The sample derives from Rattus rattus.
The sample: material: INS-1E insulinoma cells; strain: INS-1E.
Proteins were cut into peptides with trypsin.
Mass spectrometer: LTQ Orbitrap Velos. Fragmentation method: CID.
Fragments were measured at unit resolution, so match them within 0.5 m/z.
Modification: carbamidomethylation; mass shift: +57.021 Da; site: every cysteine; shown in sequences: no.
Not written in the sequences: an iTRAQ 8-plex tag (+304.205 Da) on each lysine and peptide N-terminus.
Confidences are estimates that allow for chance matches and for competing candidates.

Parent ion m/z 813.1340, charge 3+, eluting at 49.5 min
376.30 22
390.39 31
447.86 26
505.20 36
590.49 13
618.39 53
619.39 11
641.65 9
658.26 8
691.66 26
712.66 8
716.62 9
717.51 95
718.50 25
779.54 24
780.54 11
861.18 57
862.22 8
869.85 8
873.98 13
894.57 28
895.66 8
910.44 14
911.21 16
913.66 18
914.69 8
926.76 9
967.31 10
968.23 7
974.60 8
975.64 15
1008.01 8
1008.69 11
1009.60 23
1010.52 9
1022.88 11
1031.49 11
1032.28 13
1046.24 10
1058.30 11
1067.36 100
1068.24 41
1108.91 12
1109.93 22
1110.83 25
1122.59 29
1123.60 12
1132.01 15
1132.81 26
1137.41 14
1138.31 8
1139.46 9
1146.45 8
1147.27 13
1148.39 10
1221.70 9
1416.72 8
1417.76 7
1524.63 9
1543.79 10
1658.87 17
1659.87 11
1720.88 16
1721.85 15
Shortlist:
* AEIVPVTTTVLDDKGDR: probable
Chemical formula: C92[13C]14H181N27[15N]2O35; Precursor error: +4.8 ppm; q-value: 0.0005; Residues the ladder does not order: P5-V6, G15-R17
Explained peaks:
- b1, 376.30
- y4++, 390.39
- y5++, 447.86
- b2 or y6++, 505.20
- a3, 590.49
- b3, 618.39
- b3 13C, 619.39
- b10++, 658.26
- y10++, 712.66
- b4, 717.51
- b4 13C, 718.50
- y4, 779.54
- y4 13C, 780.54
- y13++, 861.18
- y5, 894.57
- y5 13C, 895.66
- y14++, 910.44
- b6, 913.66
- b6 13C, 914.69
- y15++, 967.31
- y6, 1009.60
- y6 13C, 1010.52
- y16++, 1031.49
- b14++, 1046.24
- y7, 1122.59
- y7 13C, 1123.60
- y8, 1221.70
- b12, 1543.79
- b13, 1658.87
- b13 13C, 1659.87
- y13, 1720.88
- y13 13C, 1721.85